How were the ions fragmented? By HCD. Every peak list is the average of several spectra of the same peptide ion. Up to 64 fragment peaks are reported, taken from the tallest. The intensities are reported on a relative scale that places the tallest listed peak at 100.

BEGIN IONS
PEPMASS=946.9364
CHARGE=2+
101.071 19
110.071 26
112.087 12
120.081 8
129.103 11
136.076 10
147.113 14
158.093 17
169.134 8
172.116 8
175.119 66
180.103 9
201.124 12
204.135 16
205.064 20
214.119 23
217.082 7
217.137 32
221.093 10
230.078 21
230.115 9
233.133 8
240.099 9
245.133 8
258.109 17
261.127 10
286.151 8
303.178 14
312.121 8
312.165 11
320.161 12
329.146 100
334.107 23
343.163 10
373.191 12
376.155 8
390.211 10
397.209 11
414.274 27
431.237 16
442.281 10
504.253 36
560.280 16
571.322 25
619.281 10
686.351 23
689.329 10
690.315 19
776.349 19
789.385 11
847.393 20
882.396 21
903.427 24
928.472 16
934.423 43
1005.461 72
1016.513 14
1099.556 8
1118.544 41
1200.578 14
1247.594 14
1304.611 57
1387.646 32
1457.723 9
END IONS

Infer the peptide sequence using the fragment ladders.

The precursor appears at m/z 946.9364 with charge 2+; its neutral mass is 1891.858 Da.

Take water plus a proton (19.018) as the start and read the y series from the C-terminus:
y1 175.119: +156.101 = R
y2 303.178: +128.059 = Q
y3 431.237: +128.059 = Q
y4 560.280: +129.043 = E
y5 689.329: +129.049 = E
y6 776.349: +87.020 = S
y7 847.393: +71.044 = A
y8 934.423: +87.030 = S
y9 1005.461: +71.038 = A
y10 1118.544: +113.083 = L/I
y11 1247.594: +129.050 = E
y12 1304.611: +57.017 = G
Mass difference, last y ion to MH+: 588.25 = a gap, not read here

b series, reading in from the N-terminus, initial value a proton (1.007):
b2 214.119: +213.112 = perhaps G + R, or N + V (order unknown)
b3 329.146: +115.027 = D

Across the two ladders, b 329.146 to the complement of y 1304.611: 260.12 = perhaps L/I + M(+15.99), or P + Y (order unknown)

Sequence with mass gaps: (213.112 Da)D(260.12 Da)GELASASEEQQR. Each L may be isoleucine.

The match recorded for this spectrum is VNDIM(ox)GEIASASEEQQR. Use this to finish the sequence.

- VN: calculated 213.111, observed 213.112
- IM(ox): calculated 260.119, observed 260.12
The whole peptide comes to 1891.858 Da, against 1891.858 measured.

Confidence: confident, 99%
Peak labels: 329.146 -> b3; 1005.461 -> y9; 175.119 -> y1; 1304.611 -> y12; 934.423 -> y8; 1118.544 -> y10; 1387.646 -> y13-CH4SO; 214.119 -> b2; 334.107 -> M(ox)GE internal; 230.078 -> ND internal; 205.064 -> M(ox)G internal; 847.393 -> y7; 101.071 -> imm(Q); 776.349 -> y6; 258.109 -> EQ internal; 158.093 -> y1-NH3; 560.280 -> y4; 431.237 -> y3; 303.178 -> y2; 1247.594 -> y11; 112.087 -> imm(R-NH3); 343.163 -> NDI internal; 261.127 -> IM(ox) internal; 689.329 -> y5; 240.099 -> EQ-H2O internal; 230.115 -> ASA internal; 376.155 -> DIM(ox) internal; 233.133 -> IM(ox)-CO internal; 312.121 -> b3-NH3; 286.151 -> y2-NH3; 217.082 -> SE internal